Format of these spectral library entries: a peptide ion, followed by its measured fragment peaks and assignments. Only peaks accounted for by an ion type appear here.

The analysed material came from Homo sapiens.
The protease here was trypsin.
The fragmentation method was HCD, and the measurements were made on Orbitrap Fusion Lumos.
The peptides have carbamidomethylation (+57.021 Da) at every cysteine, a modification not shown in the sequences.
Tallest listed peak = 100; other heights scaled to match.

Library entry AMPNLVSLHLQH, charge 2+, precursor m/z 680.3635
mz 110.071 intensity 12.0 [immonium H]
mz 156.077 intensity 50.4 [y1]
mz 175.090 intensity 29.7 [a2]
mz 184.108 intensity 9.7 [internal-PN-CO]
mz 203.085 intensity 7.8 [b2]
mz 212.103 intensity 83.3 [internal-PN]
mz 228.134 intensity 5.9 [internal-NL]
mz 251.150 intensity 5.7 [internal-LH]
mz 266.125 intensity 7.9 [y2-H2O]
mz 267.109 intensity 13.0 [y2-NH3]
mz 284.136 intensity 9.4 [y2]
mz 325.187 intensity 66.6 [internal-PNL]
mz 338.183 intensity 10.6 [internal-SLH]
mz 379.208 intensity 7.8 [y3-H2O]
mz 397.220 intensity 19.6 [y3]
mz 424.256 intensity 14.6 [internal-PNLV]
mz 451.267 intensity 14.0 [internal-SLHL]
mz 530.799 intensity 9.5 [y9^2+]
mz 534.279 intensity 34.0 [y4]
mz 570.814 intensity 12.1 [y10-NH3^2+]
mz 579.326 intensity 100.0 [y10^2+]
mz 647.364 intensity 14.8 [y5]
mz 734.396 intensity 74.4 [y6]
mz 833.465 intensity 57.3 [y7]
mz 946.549 intensity 30.2 [y8]
mz 1060.592 intensity 19.5 [y9]
mz 1157.645 intensity 29.3 [y10]
Reliability: 99%

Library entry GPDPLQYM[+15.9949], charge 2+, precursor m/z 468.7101
mz 127.087 intensity 26.1 [a2]
mz 136.076 intensity 27.1 [immonium Y]
mz 155.082 intensity 20.9 [b2]
mz 166.053 intensity 100.0 [y1]
mz 183.149 intensity 23.1 [internal-PL-CO]
mz 211.144 intensity 18.6 [internal-PL]
mz 213.087 intensity 24.2 [internal-PD]
mz 242.150 intensity 5.4 [internal-LQ]
mz 252.098 intensity 5.3 [b3-H2O]
mz 265.118 intensity 27.6 [y2-CH4SO]
mz 270.109 intensity 45.6 [b3]
mz 329.117 intensity 73.1 [y2]
mz 339.203 intensity 36.1 [internal-PLQ]
mz 367.161 intensity 11.3 [b4]
mz 439.165 intensity 17.1 [y3-H2O]
mz 440.145 intensity 8.6 [y3-NH3]
mz 452.251 intensity 14.2 [a5]
mz 480.245 intensity 17.0 [b5]
mz 603.315 intensity 10.1 [y5-CH4SO]
mz 608.305 intensity 13.1 [b6]
mz 667.314 intensity 5.4 [y5]
Reliability: 99%

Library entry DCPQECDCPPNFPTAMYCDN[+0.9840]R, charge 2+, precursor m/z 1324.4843
mz 175.119 intensity 37.2 [y1]
mz 272.135 intensity 14.5 [y2-H2O]
mz 276.065 intensity 35.1 [b2]
mz 290.146 intensity 78.9 [y2]
mz 355.161 intensity 71.1 [internal-PQE]
mz 456.224 intensity 19.2 [internal-PPNF]
mz 501.176 intensity 14.3 [b4]
mz 515.192 intensity 29.2 [internal-CPQE]
mz 565.203 intensity 30.1 [y4]
mz 630.219 intensity 64.2 [b5]
mz 728.269 intensity 36.6 [y5]
mz 790.251 intensity 21.7 [b6]
mz 859.311 intensity 32.7 [y6]
mz 930.346 intensity 21.2 [y7]
mz 1128.449 intensity 99.8 [y9]
mz 1129.450 intensity 100.0 [y9 M+1]
mz 1275.524 intensity 34.5 [y10]
mz 1276.522 intensity 38.5 [y10 M+1]
mz 1486.608 intensity 18.8 [y12]
mz 1487.613 intensity 25.8 [y12 M+1]
mz 1488.614 intensity 27.2 [y12 M+2]
mz 1583.663 intensity 39.6 [y13]
mz 1584.665 intensity 65.1 [y13 M+1]
mz 1585.668 intensity 69.1 [y13 M+2]
Reliability: 98%